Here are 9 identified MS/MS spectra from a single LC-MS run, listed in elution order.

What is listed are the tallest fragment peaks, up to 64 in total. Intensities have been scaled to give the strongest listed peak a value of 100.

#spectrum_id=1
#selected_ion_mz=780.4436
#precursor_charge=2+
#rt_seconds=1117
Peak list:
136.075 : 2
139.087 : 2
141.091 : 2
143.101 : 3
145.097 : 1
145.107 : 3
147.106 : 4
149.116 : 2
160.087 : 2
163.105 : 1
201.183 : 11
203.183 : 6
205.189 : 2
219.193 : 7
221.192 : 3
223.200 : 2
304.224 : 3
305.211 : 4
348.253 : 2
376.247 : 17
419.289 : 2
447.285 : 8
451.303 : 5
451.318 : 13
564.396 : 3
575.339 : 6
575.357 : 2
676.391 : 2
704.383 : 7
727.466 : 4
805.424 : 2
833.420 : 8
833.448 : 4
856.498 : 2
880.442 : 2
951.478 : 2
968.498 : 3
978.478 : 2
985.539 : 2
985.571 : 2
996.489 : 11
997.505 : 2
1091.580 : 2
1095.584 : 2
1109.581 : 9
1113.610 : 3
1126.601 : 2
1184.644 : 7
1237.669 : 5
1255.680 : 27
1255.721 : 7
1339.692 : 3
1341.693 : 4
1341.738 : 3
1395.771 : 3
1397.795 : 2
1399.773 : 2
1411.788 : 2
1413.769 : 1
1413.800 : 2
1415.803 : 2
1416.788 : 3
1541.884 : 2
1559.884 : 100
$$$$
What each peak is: {"451.318": "y1", "564.396": "y2", "727.466": "y3", "856.498": "y4", "985.539": "y5", "1113.610": "y6", "1184.644": "y7", "376.247": "b1", "447.285": "b2", "575.339": "b3", "704.383": "b4", "833.420": "b5", "996.489": "b6", "1109.581": "b7", "1095.584": "y6-H2O", "978.478": "b6-H2O", "1091.580": "b7-H2O", "348.253": "a1", "419.289": "a2", "676.391": "a4", "968.498": "a6", "1559.884": "p", "136.075": "Imm-Y", "305.211": "tag ion"}
What it could be: {"(+304.21)-AAQEEYIK(+304.21)": "99%"}
Molecular formula: C56[13C]14H114N16[15N]2O21
Mass error: -5.8 ppm
Backbone bonds with an ion: 7 of 7

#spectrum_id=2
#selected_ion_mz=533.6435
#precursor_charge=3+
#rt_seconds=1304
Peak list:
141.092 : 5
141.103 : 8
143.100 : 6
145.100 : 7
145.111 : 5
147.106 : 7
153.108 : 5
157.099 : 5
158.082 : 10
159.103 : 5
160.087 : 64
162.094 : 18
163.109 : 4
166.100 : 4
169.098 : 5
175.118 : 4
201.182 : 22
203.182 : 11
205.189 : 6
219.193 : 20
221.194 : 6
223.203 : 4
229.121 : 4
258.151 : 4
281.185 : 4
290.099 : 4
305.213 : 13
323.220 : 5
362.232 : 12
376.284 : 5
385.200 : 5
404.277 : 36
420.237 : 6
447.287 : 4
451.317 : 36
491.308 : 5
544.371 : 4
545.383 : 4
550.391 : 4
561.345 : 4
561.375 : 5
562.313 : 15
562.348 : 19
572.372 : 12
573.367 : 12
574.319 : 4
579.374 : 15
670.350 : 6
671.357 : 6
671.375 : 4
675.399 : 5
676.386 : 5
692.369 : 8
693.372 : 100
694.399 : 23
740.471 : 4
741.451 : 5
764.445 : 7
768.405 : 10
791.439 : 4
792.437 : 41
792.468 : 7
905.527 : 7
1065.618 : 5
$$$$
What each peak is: {"451.317": "y1", "579.374": "y2", "694.399": "y3", "404.277": "b1", "491.308": "b2", "693.372": "b4", "792.437": "b5", "905.527": "b6", "562.348": "y2-NH3", "676.386": "y3-H2O", "376.284": "a1", "764.445": "a5", "290.099": "int(SSD)", "305.213": "tag ion"}
What it could be: {"(+304.21)-VSSDVIDQK(+304.21)": "99%"}
Molecular formula: C55[13C]14H119N17[15N]2O23
Mass error: -3.1 ppm
Backbone bonds with an ion: 7 of 8

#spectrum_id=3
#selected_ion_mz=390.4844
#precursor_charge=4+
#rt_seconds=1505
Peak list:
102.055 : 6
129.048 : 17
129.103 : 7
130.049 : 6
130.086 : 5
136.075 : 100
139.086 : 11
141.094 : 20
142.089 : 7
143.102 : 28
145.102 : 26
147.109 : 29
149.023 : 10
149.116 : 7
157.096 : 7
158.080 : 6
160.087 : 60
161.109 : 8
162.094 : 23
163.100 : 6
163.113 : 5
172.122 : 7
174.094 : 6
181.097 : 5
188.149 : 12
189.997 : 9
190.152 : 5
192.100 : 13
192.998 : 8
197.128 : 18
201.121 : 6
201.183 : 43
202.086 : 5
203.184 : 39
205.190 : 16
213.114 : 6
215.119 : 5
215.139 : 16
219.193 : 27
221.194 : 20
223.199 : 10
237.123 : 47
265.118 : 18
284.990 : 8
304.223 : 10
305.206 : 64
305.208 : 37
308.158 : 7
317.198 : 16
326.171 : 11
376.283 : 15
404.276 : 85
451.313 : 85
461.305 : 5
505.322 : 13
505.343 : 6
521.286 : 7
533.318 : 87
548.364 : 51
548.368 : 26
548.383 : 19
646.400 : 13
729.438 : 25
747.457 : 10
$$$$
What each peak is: {"451.313": "y1", "548.368": "y2", "404.276": "b1", "533.318": "b2", "646.400": "b3", "729.438": "b4-H2O", "376.283": "a1", "505.322": "a2", "102.055": "Imm-E", "136.075": "Imm-Y", "305.208": "tag ion"}
What it could be: {"(+304.21)-VEITYTPK(+304.21)": "99%"}
Molecular formula: C58[13C]14H119N15[15N]2O20
Mass error: -9.1 ppm
Backbone bonds with an ion: 5 of 7

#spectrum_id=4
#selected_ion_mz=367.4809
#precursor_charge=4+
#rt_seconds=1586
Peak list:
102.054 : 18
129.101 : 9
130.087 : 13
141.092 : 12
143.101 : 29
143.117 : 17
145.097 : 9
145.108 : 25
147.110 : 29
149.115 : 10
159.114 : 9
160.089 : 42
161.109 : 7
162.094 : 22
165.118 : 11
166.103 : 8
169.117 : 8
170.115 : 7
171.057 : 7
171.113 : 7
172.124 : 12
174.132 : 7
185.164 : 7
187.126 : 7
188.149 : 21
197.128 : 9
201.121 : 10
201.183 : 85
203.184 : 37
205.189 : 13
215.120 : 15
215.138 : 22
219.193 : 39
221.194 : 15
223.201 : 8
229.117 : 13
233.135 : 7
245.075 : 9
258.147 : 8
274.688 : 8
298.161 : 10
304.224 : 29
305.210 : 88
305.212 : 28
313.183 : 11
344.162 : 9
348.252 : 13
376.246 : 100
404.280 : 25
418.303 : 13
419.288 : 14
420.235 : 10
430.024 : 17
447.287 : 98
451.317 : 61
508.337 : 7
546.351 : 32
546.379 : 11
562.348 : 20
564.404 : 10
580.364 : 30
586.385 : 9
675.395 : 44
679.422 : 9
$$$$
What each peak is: {"451.317": "y1", "580.364": "y2", "679.422": "y3", "376.246": "b1", "447.287": "b2", "546.351": "b3", "675.395": "b4", "562.348": "y2-H2O", "348.252": "a1", "419.288": "a2", "102.054": "Imm-E", "305.212": "tag ion"}
What it could be: {"(+304.21)-AAVELVEK(+304.21)": "98%"}
Molecular formula: C52[13C]14H115N15[15N]2O19
Mass error: -1.4 ppm
Backbone bonds with an ion: 7 of 7

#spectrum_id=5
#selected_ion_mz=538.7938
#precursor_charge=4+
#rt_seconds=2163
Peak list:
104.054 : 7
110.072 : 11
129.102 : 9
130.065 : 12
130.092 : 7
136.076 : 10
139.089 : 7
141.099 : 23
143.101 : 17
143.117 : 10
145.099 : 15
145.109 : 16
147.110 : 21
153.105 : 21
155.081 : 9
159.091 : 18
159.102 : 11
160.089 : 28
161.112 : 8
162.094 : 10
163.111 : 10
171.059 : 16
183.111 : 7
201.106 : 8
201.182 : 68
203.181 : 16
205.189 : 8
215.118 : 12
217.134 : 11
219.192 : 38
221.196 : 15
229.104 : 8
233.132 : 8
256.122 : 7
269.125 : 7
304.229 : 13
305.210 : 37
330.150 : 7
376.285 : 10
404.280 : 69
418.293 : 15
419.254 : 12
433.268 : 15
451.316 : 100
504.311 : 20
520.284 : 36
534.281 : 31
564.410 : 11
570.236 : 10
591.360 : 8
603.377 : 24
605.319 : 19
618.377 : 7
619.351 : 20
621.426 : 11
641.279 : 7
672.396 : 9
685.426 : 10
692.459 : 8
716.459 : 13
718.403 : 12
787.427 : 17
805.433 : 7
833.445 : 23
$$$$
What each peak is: {"451.316": "y1", "621.426": "y3", "692.459": "y4", "404.280": "b1", "672.396": "b4", "376.285": "a1", "269.125": "int(PGN)", "330.150": "int(PMT)", "104.054": "Imm-M", "159.091": "Imm-W", "305.210": "tag ion"}
What it could be: {"(+304.21)-VPGNWDAPMTSAGLK(+304.21)": "90%"}
Molecular formula: C82[13C]14H154N24[15N]2O27S
Mass error: -6.8 ppm
Backbone bonds with an ion: 5 of 14

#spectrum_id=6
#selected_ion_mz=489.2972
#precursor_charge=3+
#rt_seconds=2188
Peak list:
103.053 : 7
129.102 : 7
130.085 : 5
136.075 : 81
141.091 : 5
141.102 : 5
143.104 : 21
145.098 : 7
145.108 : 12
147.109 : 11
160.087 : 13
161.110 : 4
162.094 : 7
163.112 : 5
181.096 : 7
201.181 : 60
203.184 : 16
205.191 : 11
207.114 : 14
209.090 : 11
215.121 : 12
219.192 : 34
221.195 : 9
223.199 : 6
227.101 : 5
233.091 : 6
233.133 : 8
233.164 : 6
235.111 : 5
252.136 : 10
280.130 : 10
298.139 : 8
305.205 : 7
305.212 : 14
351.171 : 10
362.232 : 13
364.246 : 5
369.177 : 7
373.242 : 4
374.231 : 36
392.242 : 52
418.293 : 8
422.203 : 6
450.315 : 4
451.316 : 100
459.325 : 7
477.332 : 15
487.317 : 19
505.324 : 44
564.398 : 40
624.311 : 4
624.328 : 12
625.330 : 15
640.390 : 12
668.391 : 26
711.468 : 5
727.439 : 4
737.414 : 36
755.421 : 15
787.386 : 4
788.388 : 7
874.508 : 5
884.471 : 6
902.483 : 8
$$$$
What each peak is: {"451.316": "y1", "564.398": "y2", "711.468": "y3", "392.242": "b1", "505.324": "b2", "668.391": "b3", "755.421": "b4", "902.483": "b5", "487.317": "b2-H2O", "737.414": "b4-H2O", "884.471": "b5-H2O", "364.246": "a1", "477.332": "a2", "640.390": "a3", "136.075": "Imm-Y", "305.212": "tag ion"}
What it could be: {"(+304.21)-SLYSFIK(+304.21)": "99%"}
Molecular formula: C56[13C]14H112N14[15N]2O17
Mass error: -7.1 ppm
Backbone bonds with an ion: 6 of 6

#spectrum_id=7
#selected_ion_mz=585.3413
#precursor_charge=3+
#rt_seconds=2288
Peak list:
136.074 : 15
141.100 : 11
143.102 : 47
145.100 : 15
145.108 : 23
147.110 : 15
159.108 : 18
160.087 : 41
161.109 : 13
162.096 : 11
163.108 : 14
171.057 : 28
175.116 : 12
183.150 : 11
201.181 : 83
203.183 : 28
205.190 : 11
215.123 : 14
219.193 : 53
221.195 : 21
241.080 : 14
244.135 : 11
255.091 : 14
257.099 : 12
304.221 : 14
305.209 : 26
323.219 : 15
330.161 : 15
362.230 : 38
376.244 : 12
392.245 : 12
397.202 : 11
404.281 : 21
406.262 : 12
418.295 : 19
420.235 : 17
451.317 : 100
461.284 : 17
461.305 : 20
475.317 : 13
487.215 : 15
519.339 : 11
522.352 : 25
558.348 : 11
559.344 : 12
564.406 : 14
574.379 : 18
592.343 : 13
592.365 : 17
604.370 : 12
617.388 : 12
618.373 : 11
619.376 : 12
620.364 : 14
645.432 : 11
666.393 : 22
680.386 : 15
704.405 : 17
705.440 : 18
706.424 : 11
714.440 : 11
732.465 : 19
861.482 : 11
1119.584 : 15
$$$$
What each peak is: {"451.317": "y1", "522.352": "y2", "404.281": "b1", "619.376": "b3", "732.465": "b4", "861.482": "b5", "1119.584": "b7", "714.440": "b4-H2O"}
What it could be: {"(+304.21)-VSQLEEELAK(+304.21)": "99%"}
Molecular formula: C63[13C]14H132N18[15N]2O25
Mass error: -3.5 ppm
Backbone bonds with an ion: 7 of 9

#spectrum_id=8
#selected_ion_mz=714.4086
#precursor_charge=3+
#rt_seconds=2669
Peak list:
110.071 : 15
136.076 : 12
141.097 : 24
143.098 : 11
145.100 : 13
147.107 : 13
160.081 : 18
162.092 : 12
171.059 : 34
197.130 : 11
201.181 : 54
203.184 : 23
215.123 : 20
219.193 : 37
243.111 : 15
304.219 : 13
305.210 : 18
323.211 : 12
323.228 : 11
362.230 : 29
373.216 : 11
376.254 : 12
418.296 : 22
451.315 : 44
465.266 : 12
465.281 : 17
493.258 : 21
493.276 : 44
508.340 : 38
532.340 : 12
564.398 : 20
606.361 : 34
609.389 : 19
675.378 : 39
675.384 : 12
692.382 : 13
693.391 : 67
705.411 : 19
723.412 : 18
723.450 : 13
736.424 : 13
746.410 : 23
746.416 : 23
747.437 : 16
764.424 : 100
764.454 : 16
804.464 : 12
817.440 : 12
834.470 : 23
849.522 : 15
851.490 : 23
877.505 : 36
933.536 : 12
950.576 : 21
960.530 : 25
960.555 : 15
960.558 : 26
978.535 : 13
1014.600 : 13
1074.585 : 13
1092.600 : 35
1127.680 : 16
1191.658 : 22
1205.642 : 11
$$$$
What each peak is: {"451.315": "y1", "508.340": "y2", "609.389": "y3", "851.490": "y5", "950.576": "y6", "362.230": "b1", "493.276": "b2", "606.361": "b3", "693.391": "b4", "764.424": "b5", "877.505": "b6", "1092.600": "b8", "1191.658": "b9", "705.411": "y4-H2O", "834.470": "y5-NH3", "933.536": "y6-NH3", "675.378": "b4-H2O", "746.416": "b5-H2O", "960.555": "b7-H2O", "1074.585": "b8-H2O", "465.281": "a2", "849.522": "a6", "243.111": "int(QN)"}
What it could be: {"(+304.21)-GMLSALTNVVQNTGK(+304.21)": "99%"}
Molecular formula: C78[13C]14H161N25[15N]2O28S
Mass error: -4.5 ppm
Backbone bonds with an ion: 12 of 14

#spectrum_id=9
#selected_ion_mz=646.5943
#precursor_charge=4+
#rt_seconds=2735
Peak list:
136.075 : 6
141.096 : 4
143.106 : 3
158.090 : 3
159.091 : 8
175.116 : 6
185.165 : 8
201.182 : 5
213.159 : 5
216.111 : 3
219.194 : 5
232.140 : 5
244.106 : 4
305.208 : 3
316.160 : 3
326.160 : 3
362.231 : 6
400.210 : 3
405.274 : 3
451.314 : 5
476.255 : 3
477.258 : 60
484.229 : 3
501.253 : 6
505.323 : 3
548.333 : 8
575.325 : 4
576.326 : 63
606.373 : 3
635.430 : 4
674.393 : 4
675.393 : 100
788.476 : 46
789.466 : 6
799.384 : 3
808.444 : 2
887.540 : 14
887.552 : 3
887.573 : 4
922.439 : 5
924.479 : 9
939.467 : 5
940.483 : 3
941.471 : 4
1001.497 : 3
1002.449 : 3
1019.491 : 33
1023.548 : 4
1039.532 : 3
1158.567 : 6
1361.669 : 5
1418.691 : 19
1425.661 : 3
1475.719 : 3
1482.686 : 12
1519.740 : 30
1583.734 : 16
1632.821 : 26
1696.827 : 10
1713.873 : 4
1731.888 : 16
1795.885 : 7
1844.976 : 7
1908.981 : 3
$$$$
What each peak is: {"175.116": "y1", "1425.661": "y12", "1482.686": "y13", "1583.734": "y14", "1696.827": "y15", "1795.885": "y16", "1908.981": "y17", "362.231": "b1", "477.258": "b2", "576.326": "b3", "675.393": "b4", "788.476": "b5", "887.552": "b6", "158.090": "y1-NH3", "922.439": "y9-CH4SO", "1019.491": "y10-CH4SO", "1361.669": "y12-CH4SO", "1418.691": "y13-CH4SO", "1519.740": "y14-CH4SO", "1632.821": "y15-CH4SO", "1731.888": "y16-CH4SO", "1844.976": "y17-CH4SO", "548.333": "a3", "185.165": "int(VI-CO)", "213.159": "int(VI)", "216.111": "int(GW-CO)", "244.106": "int(GW)", "400.210": "int(GWR)", "501.253": "int(TGWR)", "159.091": "Imm-W"}
What it could be: {"(+304.21)-GDVVIVLTGWRPGSGFTNTM(+15.99)R": "95%"}
Molecular formula: C107[13C]7H183N32[15N]O33S
Mass error: -3.9 ppm
Backbone bonds with an ion: 10 of 20

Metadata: The sample under study is from Mus musculus. Sample conditions: material: cultured fibroblast cells; time: 24 h treatment; medium: DMEM with 10% fetal bovine serum; mixed in run: normal NIH-3T3 and Ras-transformed NIH-3T3 cells treated with vehicle (DMSO), geldanamycin, PU-H71 or pochoxime A. The digesting enzyme was trypsin. Acquisition instrument: TripleTOF 5600.